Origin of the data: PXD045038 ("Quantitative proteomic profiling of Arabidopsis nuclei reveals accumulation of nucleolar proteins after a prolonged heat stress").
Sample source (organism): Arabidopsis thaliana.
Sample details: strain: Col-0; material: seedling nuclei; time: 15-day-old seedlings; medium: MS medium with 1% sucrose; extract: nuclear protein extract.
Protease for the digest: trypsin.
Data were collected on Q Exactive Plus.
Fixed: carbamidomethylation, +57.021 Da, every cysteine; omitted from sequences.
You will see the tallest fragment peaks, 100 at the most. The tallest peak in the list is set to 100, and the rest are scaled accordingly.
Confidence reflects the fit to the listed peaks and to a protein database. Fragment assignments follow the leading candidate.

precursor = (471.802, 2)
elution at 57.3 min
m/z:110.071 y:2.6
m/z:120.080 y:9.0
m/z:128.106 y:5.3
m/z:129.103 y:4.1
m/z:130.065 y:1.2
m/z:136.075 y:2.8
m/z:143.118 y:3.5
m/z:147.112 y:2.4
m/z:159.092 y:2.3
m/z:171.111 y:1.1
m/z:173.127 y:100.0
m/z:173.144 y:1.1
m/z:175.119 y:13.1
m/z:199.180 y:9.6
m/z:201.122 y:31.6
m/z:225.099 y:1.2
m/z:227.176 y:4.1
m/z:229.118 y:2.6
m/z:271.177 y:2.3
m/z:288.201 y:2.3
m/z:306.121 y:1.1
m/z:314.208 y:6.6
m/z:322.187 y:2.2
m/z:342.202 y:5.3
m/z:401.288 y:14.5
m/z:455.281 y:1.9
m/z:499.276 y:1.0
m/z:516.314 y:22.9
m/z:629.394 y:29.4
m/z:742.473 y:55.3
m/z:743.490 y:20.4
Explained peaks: 173.127 (a2), 175.119 (y1), 199.180 (internal IL-CO), 201.122 (b2), 227.176 (internal IL), 229.118 (internal LD), 271.177 (y2-NH3), 288.201 (y2), 314.208 (b3), 342.202 (internal LLD), 401.288 (y3), 455.281 (internal ILLD), 516.314 (y4), 629.394 (y5), 742.473 (y6)
Ranked matches: {"SILLDLLR": "99%"}
Modified residues: none
Calculated monoisotopic mass: 941.5910 Da
Matched intensity: 83%
Bonds covered: 6 of 7
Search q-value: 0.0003
Precursor neutral mass: 941.589 Da
Stretches of unproven order: S1-I2